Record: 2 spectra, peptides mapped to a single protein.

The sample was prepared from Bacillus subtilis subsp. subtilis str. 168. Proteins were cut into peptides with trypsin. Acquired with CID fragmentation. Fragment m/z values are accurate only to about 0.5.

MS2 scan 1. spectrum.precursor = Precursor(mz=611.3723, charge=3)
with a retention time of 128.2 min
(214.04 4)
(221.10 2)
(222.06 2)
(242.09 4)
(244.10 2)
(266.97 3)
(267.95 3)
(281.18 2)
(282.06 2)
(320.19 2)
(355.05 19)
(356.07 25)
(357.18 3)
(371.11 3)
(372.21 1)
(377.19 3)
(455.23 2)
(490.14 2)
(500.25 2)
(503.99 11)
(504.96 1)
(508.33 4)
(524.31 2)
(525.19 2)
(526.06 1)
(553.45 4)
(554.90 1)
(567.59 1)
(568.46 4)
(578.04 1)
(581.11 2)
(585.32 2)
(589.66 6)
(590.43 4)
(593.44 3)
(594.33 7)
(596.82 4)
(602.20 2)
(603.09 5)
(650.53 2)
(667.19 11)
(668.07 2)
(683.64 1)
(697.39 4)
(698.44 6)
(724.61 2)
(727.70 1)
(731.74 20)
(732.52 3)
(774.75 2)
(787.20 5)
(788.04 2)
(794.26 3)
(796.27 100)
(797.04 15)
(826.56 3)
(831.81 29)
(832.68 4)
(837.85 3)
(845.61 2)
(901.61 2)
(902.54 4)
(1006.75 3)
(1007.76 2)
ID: [+57.0215]-LAEELNVPLLGRIPLK (85%)
Ions assigned:
(214.04 4) a2
(221.10 2) none
(222.06 2) none
(242.09 4) none
(244.10 2) none
(266.97 3) none
(267.95 3) none
(281.18 2) none
(282.06 2) none
(320.19 2) none
(355.05 19) none
(356.07 25) none
(357.18 3) none
(371.11 3) b3
(372.21 1) none
(377.19 3) none
(455.23 2) none
(490.14 2) none
(500.25 2) b4
(503.99 11) y9^2
(504.96 1) none
(508.33 4) none
(524.31 2) none
(525.19 2) none
(526.06 1) none
(553.45 4) y10^2
(554.90 1) none
(567.59 1) none
(568.46 4) none
(578.04 1) none
(581.11 2) none
(585.32 2) none
(589.66 6) none
(590.43 4) none
(593.44 3) none
(594.33 7) none
(596.82 4) none
(602.20 2) none
(603.09 5) none
(650.53 2) none
(667.19 11) y12^2
(668.07 2) none
(683.64 1) none
(697.39 4) none
(698.44 6) none
(724.61 2) none
(727.70 1) none
(731.74 20) y13^2
(732.52 3) none
(774.75 2) none
(787.20 5) none
(788.04 2) none
(794.26 3) none
(796.27 100) y14^2 or y7
(797.04 15) none
(826.56 3) b7
(831.81 29) y15^2
(832.68 4) none
(837.85 3) none
(845.61 2) none
(901.61 2) none
(902.54 4) none
(1006.75 3) y9
(1007.76 2) y9 13C

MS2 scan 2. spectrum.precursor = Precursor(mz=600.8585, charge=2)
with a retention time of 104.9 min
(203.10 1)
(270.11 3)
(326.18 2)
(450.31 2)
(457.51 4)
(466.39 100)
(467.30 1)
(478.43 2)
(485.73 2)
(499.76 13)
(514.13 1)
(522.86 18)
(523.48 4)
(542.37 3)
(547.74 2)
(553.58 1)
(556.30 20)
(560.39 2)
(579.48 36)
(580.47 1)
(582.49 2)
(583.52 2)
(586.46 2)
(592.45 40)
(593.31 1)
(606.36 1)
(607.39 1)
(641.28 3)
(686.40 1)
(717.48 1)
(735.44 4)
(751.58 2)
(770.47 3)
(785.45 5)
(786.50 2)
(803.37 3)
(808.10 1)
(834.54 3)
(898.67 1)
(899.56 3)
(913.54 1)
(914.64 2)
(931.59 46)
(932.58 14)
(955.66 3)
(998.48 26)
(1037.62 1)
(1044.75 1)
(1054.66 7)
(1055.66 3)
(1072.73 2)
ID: [+43.0058]-LLPVERFGVK (90%)
Ions assigned:
(203.10 1) none
(270.11 3) b2
(326.18 2) none
(450.31 2) y4
(457.51 4) y8-18^2
(466.39 100) b4
(467.30 1) b4 13C
(478.43 2) none
(485.73 2) none
(499.76 13) none
(514.13 1) none
(522.86 18) y9^2
(523.48 4) none
(542.37 3) none
(547.74 2) none
(553.58 1) none
(556.30 20) none
(560.39 2) none
(579.48 36) none
(580.47 1) none
(582.49 2) none
(583.52 2) none
(586.46 2) none
(592.45 40) none
(593.31 1) none
(606.36 1) none
(607.39 1) none
(641.28 3) none
(686.40 1) none
(717.48 1) none
(735.44 4) y6
(751.58 2) none
(770.47 3) none
(785.45 5) none
(786.50 2) none
(803.37 3) none
(808.10 1) none
(834.54 3) y7
(898.67 1) none
(899.56 3) none
(913.54 1) none
(914.64 2) none
(931.59 46) y8
(932.58 14) y8 13C
(955.66 3) b8
(998.48 26) none
(1037.62 1) none
(1044.75 1) none
(1054.66 7) b9
(1055.66 3) b9 13C
(1072.73 2) none

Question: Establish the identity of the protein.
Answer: Iron-sulfur cluster carrier protein (salA, P50863).

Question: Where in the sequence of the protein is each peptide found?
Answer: LLPVERFGVK (167-176), LAEELNVPLLGRIPLK (298-313).

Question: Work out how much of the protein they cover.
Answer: In residues: 26 of 352, or 7%.